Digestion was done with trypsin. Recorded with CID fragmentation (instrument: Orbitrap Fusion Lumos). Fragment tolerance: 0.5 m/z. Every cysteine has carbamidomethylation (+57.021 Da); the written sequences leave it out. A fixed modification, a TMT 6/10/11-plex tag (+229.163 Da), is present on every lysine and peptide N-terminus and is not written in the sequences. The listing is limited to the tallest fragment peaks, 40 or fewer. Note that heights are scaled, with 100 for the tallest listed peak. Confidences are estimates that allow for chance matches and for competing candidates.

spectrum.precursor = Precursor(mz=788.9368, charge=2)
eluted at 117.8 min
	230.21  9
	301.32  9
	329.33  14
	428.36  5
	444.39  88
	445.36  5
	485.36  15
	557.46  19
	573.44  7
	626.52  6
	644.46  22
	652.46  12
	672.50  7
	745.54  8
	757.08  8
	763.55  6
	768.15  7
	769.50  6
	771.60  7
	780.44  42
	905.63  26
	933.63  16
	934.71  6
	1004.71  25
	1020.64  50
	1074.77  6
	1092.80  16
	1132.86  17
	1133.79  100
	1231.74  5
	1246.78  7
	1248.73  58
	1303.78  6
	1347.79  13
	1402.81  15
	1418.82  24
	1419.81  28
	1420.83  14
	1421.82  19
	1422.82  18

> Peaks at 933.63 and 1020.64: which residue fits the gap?
The gap is 87.01, which matches serine (S), residue mass 87.03.

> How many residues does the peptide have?
Length: 12 residues.

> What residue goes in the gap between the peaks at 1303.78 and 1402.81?
Between the peaks lies a gap of 99.03, matching valine (V), for which the residue mass is 99.07.

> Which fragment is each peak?
301.32: a1, 329.33: b1, 428.36: y4-NH3, 444.39: b2, 445.36: y4, 557.46: b3, 573.44: y5, 626.52: b4-H2O, 644.46: b4, 672.50: y6, 763.55: a5, 769.50: y7-NH3, 905.63: b6, 933.63: y8, 934.71: y8 isotope, 1004.71: b7, 1020.64: y9, 1132.86: b8, 1133.79: y10, 1231.74: y11-NH3, 1246.78: b9, 1248.73: y11, 1303.78: b10, 1402.81: b11

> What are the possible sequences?
VDISFNVQNGVR
Conf.: 0.99